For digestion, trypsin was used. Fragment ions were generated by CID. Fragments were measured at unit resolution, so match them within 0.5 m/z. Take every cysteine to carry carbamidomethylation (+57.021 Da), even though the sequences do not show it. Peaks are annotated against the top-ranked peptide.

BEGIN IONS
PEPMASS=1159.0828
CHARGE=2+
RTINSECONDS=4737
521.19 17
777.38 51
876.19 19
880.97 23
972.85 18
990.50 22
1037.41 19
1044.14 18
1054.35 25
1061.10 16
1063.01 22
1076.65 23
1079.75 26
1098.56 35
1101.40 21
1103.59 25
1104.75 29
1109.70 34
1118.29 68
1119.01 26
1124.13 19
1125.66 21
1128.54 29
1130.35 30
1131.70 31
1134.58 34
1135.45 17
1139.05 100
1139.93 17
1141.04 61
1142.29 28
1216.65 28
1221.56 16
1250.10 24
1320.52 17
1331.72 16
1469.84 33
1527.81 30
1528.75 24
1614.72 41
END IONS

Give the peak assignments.
521.19 is y4 | 777.38 is y6 | 990.50 is y8 | 1103.59 is y9 | 1216.65 is y10 | 1331.72 is y11 | 1527.81 is y13 | 1614.72 is y14 | 1101.40 is b11 | 1528.75 is y13 iso1

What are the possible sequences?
{"ASMGQDLSPVDLINVQQFAQR": "99%"}